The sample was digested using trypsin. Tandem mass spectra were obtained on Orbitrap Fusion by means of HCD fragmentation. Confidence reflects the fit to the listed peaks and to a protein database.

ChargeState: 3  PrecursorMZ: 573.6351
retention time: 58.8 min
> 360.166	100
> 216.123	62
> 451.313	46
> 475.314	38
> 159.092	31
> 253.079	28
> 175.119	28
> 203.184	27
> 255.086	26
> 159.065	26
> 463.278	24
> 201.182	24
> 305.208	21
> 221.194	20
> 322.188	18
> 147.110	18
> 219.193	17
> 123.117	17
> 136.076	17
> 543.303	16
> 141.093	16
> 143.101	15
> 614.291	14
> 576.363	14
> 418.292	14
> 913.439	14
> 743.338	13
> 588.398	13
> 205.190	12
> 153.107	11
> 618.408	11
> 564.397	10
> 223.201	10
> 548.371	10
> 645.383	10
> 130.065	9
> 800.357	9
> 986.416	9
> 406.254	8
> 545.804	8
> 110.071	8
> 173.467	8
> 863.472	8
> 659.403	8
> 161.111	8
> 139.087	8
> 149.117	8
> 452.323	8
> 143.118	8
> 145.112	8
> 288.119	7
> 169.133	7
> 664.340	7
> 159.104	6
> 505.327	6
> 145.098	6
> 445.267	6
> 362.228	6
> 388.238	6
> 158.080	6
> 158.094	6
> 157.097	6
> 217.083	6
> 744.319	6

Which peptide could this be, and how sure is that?
(itraq8)-TGLTEGLEYEFR (99%)

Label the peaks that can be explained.
y1 175.119 | b2 463.278 | y2 322.188 | imm Y 136.076 | y4 614.291 | b3 576.363 | y7 913.439 | y5 743.338 | a3 548.371 | b1 406.254 | b6 863.472 | b4-H2O 659.403 | b2-H2O 445.267 | y1-NH3 158.094